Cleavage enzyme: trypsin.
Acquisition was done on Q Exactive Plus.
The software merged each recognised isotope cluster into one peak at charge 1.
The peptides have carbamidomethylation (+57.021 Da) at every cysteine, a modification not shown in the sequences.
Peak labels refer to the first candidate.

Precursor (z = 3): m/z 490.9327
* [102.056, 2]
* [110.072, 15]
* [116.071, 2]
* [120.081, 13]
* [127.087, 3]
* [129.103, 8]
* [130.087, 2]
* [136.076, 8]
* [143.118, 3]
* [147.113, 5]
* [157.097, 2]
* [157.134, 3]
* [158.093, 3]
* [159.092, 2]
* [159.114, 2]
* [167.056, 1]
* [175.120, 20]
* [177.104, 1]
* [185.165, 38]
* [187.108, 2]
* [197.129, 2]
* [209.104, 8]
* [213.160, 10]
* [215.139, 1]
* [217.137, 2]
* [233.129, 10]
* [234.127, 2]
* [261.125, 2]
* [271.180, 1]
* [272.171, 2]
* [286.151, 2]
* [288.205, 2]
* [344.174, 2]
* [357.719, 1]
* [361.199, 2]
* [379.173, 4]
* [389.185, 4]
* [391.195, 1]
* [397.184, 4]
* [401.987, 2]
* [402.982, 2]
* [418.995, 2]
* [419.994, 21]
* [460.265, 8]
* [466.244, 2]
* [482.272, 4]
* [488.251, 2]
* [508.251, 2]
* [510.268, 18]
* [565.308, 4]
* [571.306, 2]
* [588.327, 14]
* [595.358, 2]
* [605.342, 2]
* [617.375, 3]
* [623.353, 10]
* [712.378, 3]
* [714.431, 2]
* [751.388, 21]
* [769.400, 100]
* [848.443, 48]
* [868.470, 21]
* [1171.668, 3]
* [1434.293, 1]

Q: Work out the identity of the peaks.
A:
175.120 → y(1)
361.199 → y(2)
460.265 → y(3)
588.327 → y(4)
751.388 → y(5)
848.443 → y(6)
209.104 → b(2)
397.184 → b(4)
510.268 → b(5)
623.353 → b(6)
158.093 → y(1)-NH3
344.174 → y(2)-NH3
571.306 → y(4)-NH3
286.151 → y(4)-NH3++
379.173 → b(4)-H2O
605.342 → b(6)-H2O
482.272 → a(5)
595.358 → a(6)
389.185 → int(PYQ)
391.195 → int(YQV)
488.251 → int(PYQV)
110.072 → imm. H
136.076 → imm. Y
159.092 → imm. W

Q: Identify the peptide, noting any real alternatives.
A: HASTLLPYQVWR
Match confidence: almost certain

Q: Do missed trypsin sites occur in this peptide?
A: Missed sites: 0.

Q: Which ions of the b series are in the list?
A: b2, b4, b5 and b6.

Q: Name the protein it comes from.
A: Oligopeptidase B (ptrB, A0A7H8UFZ3), residues 192 to 203; the same sequence is also encoded elsewhere (other genes: 5).